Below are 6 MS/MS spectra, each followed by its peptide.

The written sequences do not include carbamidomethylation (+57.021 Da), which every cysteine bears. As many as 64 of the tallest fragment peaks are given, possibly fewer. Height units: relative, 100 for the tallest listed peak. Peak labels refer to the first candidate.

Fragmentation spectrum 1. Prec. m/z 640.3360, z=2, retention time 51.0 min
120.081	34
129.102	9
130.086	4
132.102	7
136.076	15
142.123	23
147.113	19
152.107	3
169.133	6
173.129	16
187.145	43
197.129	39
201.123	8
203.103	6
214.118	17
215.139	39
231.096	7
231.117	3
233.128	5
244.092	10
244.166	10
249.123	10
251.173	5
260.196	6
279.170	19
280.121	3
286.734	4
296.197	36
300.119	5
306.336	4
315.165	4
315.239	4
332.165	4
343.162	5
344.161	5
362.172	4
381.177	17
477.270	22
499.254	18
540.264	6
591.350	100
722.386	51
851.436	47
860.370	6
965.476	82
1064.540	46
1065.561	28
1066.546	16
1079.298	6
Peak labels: y1 147.113; y2 260.196; y5 591.350; y6 722.386; y7 851.436; y8 965.476; y9 1064.540; b2 215.139; y1-H2O 129.102; y1-NH3 130.086; y4-NH3 477.270; b2-H2O 197.129; b3-H2O 296.197; b5-NH3 540.264; a2 187.145; int(TV-CO) 173.129; int(TV) 201.123; int(VN) 214.118; int(NE) 244.092; int(TVN) 315.165; int(VNE) 343.162; imm F 120.081
ID: LTVNEMPSFLK at M+1
Posterior probability: 90%
Calculated monoisotopic mass: 1277.6690 Da | Source protein: Leucine-rich repeats and immunoglobulin-like domains protein 2 (LRIG2, O94898) | Protein positions: 596-606 | Organism: Homo sapiens | Observed mass: 1278.657 Da (M+1 peak) | Residues the ladder does not order: L1-T2, P7-F9

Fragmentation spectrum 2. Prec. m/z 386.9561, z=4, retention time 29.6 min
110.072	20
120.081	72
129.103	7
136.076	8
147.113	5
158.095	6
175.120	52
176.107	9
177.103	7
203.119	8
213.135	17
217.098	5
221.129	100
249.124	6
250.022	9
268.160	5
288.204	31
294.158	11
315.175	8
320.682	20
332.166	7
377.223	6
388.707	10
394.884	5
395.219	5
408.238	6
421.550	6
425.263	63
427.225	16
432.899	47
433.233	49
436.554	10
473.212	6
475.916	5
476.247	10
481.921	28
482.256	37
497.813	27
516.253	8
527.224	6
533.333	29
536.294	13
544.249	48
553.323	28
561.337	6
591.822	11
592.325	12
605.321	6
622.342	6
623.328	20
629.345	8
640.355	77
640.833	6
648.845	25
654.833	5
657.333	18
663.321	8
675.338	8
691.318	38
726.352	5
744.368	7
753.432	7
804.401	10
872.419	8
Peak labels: y1 175.120; y2 288.204; y3 425.263; y3++ 213.135; y4 553.323; y5 640.355; y5++ 320.682; y6++ 377.223; y10++ 591.822; y10+++ 394.884; y11++ 648.845; y11+++ 432.899; y12+++ 481.921; b2 249.124; y1-NH3 158.095; y3-NH3 408.238; y4-NH3 536.294; y5-H2O 622.342; y5-NH3 623.328; a2 221.129; int(NDRS) 473.212; imm H 110.072; imm F 120.081; y10+++ 13C 395.219; y11+++ 13C 433.233; y12+++ 13C 482.256; y10++ 13C 592.325
ID: TFNDRSAISQHLR
Posterior probability: 99%
Calculated monoisotopic mass: 1543.7855 Da | Source protein: Neurotrophin receptor-interacting factor homolog (ZNF274, Q96GC6) | Protein positions: 571-583 | Organism: Homo sapiens | Observed mass: 1543.795 Da | Residues the ladder does not order: D4-A7

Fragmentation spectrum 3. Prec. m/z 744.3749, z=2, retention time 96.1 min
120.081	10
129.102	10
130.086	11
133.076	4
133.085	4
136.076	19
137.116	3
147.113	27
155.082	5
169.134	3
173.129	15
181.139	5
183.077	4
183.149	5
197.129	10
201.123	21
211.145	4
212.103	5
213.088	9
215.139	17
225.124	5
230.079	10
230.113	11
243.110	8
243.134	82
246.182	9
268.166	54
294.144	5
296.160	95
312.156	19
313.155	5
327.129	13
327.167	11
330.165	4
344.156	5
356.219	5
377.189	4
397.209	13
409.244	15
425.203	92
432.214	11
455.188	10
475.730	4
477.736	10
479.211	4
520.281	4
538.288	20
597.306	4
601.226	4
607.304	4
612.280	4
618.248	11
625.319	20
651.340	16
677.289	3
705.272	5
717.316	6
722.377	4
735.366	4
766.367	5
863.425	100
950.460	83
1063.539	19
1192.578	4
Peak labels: y1 147.113; y2 246.182; y3 409.244; y5 651.340; y6 766.367; y7 863.425; y7++ 432.214; y8 950.460; y8++ 475.730; y9 1063.539; y10 1192.578; b2 183.077; b3 296.160; b4 425.203; b5 538.288; b6 625.319; b7 722.377; y1-H2O 129.102; y1-NH3 130.086; b5-H2O 520.281; b6-H2O 607.304; a2 155.082; a3 268.166; a4 397.209; precursor-H2O++ 735.366; int(LS-CO) 173.129; int(LS) 201.123; int(PD) 213.088; int(IE-CO) 215.139; int(IE-H2O) 225.124; int(DN) 230.079; int(NQ) 243.110; int(IE) 243.134; int(ELS-H2O) 312.156; int(PDN) 327.129; int(ELS) 330.165; int(IEL) 356.219; int(PDNQ) 455.188; int(PDNQY) 618.248; int(PDNQYV) 717.316; imm Y 136.076
ID: [Gln->pyro-Glu]-QAIELSPDNQYVK
Posterior probability: 99%
Calculated monoisotopic mass: 1486.7304 Da | Source protein: Interferon-induced protein with tetratricopeptide repeats 3 (IFIT3, O14879) | Protein positions: 198-210 | Organism: Homo sapiens | Observed mass: 1486.735 Da | Residues the ladder does not order: Q1-A2, N9-Q10

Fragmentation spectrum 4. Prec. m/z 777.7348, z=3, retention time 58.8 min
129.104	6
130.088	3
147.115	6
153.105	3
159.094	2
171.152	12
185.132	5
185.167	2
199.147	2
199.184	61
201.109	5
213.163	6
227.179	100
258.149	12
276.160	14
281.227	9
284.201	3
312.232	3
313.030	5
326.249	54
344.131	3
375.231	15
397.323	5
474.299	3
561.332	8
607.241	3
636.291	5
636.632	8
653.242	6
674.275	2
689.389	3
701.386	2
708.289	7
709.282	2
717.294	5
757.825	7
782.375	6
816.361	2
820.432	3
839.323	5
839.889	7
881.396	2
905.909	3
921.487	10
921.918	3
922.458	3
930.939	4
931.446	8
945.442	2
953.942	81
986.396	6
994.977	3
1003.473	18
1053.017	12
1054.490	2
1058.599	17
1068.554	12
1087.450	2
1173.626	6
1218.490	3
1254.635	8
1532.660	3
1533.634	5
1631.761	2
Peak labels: y1 147.115; y2 276.160; y3 375.231; y4 474.299; y5 561.332; y18++ 1053.017; b2 227.179; b3 326.249; y1-H2O 129.104; y1-NH3 130.088; y2-H2O 258.149; y16-NH3++ 945.442; y17-NH3++ 994.977; a2 199.184; int(VV-CO) 171.152; int(LV-CO) 185.167; int(VV) 199.147; int(LV) 213.163; int(LVV) 312.232; int(PMD) 344.131; imm W 159.094
ID: LLVVPMDGSHWFTMRSVVEK
Posterior probability: 90%
Calculated monoisotopic mass: 2330.1915 Da | Source protein: UDP-glucuronosyltransferase 1A9 (UGT1A9, O60656) | Protein positions: 28-47 | Organism: Homo sapiens | Observed mass: 2330.183 Da | Residues the ladder does not order: V4-R15

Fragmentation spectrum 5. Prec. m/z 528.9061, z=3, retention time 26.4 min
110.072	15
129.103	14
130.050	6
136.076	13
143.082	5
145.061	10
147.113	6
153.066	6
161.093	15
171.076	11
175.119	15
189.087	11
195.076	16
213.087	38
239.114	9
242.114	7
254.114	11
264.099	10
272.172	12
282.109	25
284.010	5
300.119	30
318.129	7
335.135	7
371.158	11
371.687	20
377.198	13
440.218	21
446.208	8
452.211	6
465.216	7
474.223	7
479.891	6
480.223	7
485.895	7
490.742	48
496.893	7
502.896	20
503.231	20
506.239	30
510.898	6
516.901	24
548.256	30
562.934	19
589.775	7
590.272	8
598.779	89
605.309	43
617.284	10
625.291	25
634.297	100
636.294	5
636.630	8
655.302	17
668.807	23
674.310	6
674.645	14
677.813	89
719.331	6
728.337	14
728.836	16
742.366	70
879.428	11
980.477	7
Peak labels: y1 175.119; y3 377.198; y4 506.239; y5 605.309; y6 742.366; y6++ 371.687; y7 879.428; y7++ 440.218; y8 980.477; y8++ 490.742; y9++ 548.256; y10++ 598.779; y11++ 634.297; y12++ 677.813; y12+++ 452.211; y13++ 728.337; y13+++ 485.895; b1 130.050; b3 318.129; y10-H2O++ 589.775; y10-NH3++ 590.272; y11-H2O++ 625.291; y12-H2O++ 668.807; y13-H2O++ 719.331; b2-H2O 213.087; b3-H2O 300.119; b4-H2O 371.158; int(TS-CO) 161.093; int(TS-H2O) 171.076; int(TS) 189.087; int(TH) 239.114; imm H 110.072; y13++ 13C 728.836
ID: [Acetyl]-STSATDTHHVEMAR
Posterior probability: 99%
Calculated monoisotopic mass: 1583.6998 Da | Source protein: Branched-chain alpha-ketoacid dehydrogenase kinase (BCKDK, O14874) | Protein positions: 31-44 | Organism: Homo sapiens | Observed mass: 1583.696 Da | Residues the ladder does not order: M12-A13

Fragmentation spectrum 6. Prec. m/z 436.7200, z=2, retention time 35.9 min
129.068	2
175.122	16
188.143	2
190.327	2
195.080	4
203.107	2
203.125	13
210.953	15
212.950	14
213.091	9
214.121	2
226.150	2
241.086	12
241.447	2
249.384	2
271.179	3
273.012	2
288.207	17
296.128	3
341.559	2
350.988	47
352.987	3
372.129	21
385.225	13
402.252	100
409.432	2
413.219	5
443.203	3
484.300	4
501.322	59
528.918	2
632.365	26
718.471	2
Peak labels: y1 175.122; y2 288.207; y3 402.252; y4 501.322; y5 632.365; b2 241.086; b3 372.129; y2-NH3 271.179; y3-NH3 385.225; y4-NH3 484.300; a2 213.091; int(VN) 214.121
ID: [Gln->pyro-Glu]-QEMVNLR
Posterior probability: 99%
Calculated monoisotopic mass: 871.4222 Da | Source protein: Leucine rich adaptor protein 1-like (LURAP1L, Q8IV03) | Protein positions: 102-108 | Organism: Homo sapiens | Observed mass: 871.425 Da | Residues the ladder does not order: Q1-E2

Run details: The sample was prepared from Homo sapiens. Proteins were digested with trypsin. Fragmentation used: HCD.